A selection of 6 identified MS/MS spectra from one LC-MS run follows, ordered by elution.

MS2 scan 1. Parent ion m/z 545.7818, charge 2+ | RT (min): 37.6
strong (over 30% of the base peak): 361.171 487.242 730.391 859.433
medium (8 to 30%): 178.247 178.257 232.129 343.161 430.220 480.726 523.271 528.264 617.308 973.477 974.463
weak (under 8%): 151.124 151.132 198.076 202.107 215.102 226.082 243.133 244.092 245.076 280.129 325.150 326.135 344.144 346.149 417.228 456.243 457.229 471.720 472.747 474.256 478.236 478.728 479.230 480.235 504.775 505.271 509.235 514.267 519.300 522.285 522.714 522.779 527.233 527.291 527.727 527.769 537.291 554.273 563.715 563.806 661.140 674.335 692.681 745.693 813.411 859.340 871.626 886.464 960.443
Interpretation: RIM(+15.99)EAIENV (prob. 99%)
Assignments:
- y2-NH3, 215.102
- EN-H2O internal, 226.082
- y2, 232.129
- IE internal, 243.133
- EN internal, 244.092
- y3-H2O, 343.161
- y3-NH3, 344.144
- y3, 361.171
- b3, 417.228
- b7++, 430.220
- y4-H2O, 456.243
- y4-NH3, 457.229
- y4, 474.256
- b8-H2O++, 478.236
- b8-NH3++, 478.728
- b8-NH3++ 13C, 479.230
- b8++, 487.242
- b4-H2O, 528.264
- b5, 617.308
- y6, 674.335
- b6, 730.391
- b7, 859.433
- b8, 973.477

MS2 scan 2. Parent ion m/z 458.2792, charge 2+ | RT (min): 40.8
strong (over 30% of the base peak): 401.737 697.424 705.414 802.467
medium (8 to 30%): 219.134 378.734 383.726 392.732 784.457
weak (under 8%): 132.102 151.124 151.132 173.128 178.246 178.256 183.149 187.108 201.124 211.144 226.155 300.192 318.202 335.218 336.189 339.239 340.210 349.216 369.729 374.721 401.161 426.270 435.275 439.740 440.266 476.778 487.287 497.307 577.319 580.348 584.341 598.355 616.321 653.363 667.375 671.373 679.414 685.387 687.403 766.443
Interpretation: LPKTGTVSL (prob. 99%)
Assignments:
- y1, 132.102
- a2, 183.149
- VS internal, 187.108
- y2-H2O, 201.124
- b2, 211.144
- y2, 219.134
- PK internal, 226.155
- y3-H2O, 300.192
- y3, 318.202
- b3, 339.239
- b7-H2O++, 340.210
- b7++, 349.216
- b8-H2O++, 383.726
- b8++, 392.732
- y8++, 401.737
- b5, 497.307
- y6, 577.319
- b6-H2O, 580.348
- PKTGTV internal, 584.341
- b6, 598.355
- b7-H2O, 679.414
- y7-H2O, 687.403
- b7, 697.424
- y7, 705.414
- b8-H2O, 766.443
- b8, 784.457
- y8, 802.467

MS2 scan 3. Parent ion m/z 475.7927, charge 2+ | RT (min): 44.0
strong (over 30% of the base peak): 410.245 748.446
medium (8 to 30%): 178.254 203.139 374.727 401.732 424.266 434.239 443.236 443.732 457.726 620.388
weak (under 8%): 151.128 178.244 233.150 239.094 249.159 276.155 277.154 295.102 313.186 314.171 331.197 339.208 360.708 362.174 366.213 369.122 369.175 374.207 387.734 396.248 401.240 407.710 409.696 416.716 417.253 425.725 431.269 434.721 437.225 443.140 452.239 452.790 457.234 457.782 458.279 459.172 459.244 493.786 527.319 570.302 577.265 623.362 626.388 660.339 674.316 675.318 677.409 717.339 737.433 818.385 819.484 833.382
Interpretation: APRVPVQAL (prob. 99%)
Assignments:
- y2, 203.139
- y3-H2O, 313.186
- y3-NH3, 314.171
- y3, 331.197
- b7-NH3++, 366.213
- b7++, 374.727
- b8-H2O++, 401.240
- b8-NH3++, 401.732
- b8++, 410.245
- b4, 424.266
- y5, 527.319
- b6, 620.388
- y6, 626.388
- PRVPVQ internal, 677.409
- b7, 748.446
- b8, 819.484

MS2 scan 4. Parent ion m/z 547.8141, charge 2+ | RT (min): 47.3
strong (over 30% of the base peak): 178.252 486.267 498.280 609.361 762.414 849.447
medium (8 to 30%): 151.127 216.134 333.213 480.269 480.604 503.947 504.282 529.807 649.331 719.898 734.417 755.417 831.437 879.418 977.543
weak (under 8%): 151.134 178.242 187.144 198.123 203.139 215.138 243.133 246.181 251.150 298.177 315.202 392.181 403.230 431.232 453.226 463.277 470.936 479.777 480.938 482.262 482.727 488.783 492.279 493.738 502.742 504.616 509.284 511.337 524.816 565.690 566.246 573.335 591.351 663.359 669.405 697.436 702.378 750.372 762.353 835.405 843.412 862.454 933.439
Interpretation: RLTDYISKV (prob. 99%)
Assignments:
- SK-H2O internal, 198.123
- y4-NH3++, 215.138
- SK internal, 216.134
- y2, 246.181
- y3-H2O, 315.202
- y3, 333.213
- DYI internal, 392.181
- b8-H2O++, 480.269
- b4, 486.267
- YISK internal, 492.279
- y5-H2O, 591.351
- y5, 609.361
- b5, 649.331
- a6, 734.417
- b6, 762.414
- b7-H2O, 831.437
- b7, 849.447
- b8, 977.543

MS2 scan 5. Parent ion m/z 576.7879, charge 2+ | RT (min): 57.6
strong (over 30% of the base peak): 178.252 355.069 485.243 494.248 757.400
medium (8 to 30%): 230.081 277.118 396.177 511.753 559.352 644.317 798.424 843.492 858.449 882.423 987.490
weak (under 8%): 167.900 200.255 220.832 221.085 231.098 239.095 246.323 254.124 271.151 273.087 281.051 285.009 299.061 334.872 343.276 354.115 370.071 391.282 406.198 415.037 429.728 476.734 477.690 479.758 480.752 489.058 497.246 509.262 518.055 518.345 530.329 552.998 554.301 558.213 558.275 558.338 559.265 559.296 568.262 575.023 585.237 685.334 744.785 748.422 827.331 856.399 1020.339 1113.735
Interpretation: NRPEFITEF (prob. 99%)
Assignments:
- b2-NH3, 254.124
- b2, 271.151
- y2-H2O, 277.118
- y3, 396.177
- b7++, 429.728
- b8-H2O++, 485.243
- b8++, 494.248
- b4, 497.246
- y4, 509.262
- b5, 644.317
- b6, 757.400
- b7, 858.449
- y7, 882.423
- b8, 987.490

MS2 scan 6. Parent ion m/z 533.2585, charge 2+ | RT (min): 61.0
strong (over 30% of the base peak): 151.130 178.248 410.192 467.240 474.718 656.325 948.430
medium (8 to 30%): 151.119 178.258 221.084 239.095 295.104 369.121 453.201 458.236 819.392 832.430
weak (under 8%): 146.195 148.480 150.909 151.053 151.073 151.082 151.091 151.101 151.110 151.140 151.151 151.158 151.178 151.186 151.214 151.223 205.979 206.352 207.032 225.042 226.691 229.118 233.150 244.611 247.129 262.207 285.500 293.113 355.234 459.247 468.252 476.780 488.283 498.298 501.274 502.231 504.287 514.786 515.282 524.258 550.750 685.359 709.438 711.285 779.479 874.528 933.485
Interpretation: QLLDGEYEV (prob. 99%)
Assignments:
- y2-H2O, 229.118
- y2, 247.129
- b3, 355.234
- y3, 410.192
- precursor-H2O++, 524.258
- b6, 656.325
- y6, 711.285
- b7, 819.392
- b8, 948.430

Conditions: The biological source of the sample is Homo sapiens. HLA class I immunopeptidome of the JY cell line was measured with synthetic tumor-associated peptides (TUMAPs) spiked in at different amounts. The design is a dilution series of the added peptides with triplicate runs per level. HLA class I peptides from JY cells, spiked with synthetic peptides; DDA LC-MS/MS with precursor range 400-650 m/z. The peptides under study were measured in the absence of a protease digestion step. These are CID spectra.